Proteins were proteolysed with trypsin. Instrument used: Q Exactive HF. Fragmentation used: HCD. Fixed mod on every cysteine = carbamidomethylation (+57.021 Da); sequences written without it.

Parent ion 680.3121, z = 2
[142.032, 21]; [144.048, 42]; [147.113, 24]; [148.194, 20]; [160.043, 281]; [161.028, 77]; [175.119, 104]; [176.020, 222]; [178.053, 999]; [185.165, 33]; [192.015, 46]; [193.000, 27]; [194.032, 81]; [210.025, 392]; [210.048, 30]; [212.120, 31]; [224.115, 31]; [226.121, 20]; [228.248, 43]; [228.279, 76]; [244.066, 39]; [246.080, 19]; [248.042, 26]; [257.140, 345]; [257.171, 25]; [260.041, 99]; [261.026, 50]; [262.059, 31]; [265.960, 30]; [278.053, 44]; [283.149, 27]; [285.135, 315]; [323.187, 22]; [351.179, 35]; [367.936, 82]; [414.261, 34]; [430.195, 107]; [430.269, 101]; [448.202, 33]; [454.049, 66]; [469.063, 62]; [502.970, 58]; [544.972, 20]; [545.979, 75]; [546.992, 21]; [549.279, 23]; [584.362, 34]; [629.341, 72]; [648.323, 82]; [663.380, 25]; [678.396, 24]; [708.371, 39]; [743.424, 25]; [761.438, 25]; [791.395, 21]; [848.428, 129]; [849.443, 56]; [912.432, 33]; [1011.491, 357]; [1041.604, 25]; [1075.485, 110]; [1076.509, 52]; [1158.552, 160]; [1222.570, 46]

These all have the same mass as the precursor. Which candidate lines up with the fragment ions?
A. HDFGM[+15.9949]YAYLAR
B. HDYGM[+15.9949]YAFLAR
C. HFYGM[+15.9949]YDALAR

Best fit: C
Match counts for b and y ions: 2 for A, 2 for B and 7 for C.

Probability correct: 99%
Marked peaks:
| m/z | ion |
|---|---|
| 1011.49 | y9-CH4SO |
| 257.14 | a2 |
| 285.14 | b2 |
| 848.43 | y8-CH4SO |
| 1075.49 | y9 |
| 430.20 | b3-H2O |
| 175.12 | y1 |
| 1222.57 | y10 |
| 708.37 | y6 |
| 448.20 | b3 |
| 912.43 | y8 |